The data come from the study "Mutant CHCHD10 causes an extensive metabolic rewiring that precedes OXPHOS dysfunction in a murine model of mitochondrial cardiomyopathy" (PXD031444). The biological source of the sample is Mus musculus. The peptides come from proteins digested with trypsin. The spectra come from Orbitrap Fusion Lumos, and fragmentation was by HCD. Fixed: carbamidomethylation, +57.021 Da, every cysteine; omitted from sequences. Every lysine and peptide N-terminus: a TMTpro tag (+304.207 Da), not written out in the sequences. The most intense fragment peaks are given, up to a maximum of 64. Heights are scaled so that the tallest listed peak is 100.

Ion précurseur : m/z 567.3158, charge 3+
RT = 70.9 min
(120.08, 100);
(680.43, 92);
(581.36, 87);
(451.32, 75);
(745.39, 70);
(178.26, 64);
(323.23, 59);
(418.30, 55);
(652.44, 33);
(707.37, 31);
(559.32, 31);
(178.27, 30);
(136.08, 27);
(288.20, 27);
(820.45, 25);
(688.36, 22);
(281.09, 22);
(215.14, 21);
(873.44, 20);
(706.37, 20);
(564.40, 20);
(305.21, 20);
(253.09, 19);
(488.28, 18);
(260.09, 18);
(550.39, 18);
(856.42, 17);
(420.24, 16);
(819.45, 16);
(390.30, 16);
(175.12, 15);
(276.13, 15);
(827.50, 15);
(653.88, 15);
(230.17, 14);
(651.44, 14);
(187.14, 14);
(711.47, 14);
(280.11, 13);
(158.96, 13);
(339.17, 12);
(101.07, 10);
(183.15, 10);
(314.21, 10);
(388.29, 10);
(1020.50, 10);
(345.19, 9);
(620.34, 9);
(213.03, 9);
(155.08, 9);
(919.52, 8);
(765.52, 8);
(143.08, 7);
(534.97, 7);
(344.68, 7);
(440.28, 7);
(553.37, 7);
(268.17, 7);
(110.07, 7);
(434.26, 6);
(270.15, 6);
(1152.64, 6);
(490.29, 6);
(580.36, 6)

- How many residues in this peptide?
  Residue count: 12.

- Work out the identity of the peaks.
  101.07 (imm(Q)); 120.08 (imm(F)); 136.08 (imm(Y)); 143.08 (int AA); 175.12 (y1); 276.13 (int FQ); 288.20 (y2); 305.21 (intact tag); 344.68 (y6 2+); 390.30 (a1); 418.30 (b1); 488.28 (y4); 553.37 (a2); 559.32 (y5); 581.36 (b2); 652.44 (a3); 680.43 (b3); 688.36 (y6); 745.39 (y7); 827.50 (b4); 856.42 (y8-NH3); 873.44 (y8); 1020.50 (y9)

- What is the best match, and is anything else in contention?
  IYVFQGEAAEIR
Confidence: near certain

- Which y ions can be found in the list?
  y1, y2, y4, y5, y6, y7, y8 and y9.

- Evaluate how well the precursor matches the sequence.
  The theoretical value, m/z 567.3161, yields a relative error of -0.6 ppm.

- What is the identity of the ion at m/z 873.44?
  The ion y8 gives the peak at m/z 873.44; it corresponds to the last 8 residues (QGEAAEIR), charge 1+.

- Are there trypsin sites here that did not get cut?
  Missed cleavages: none.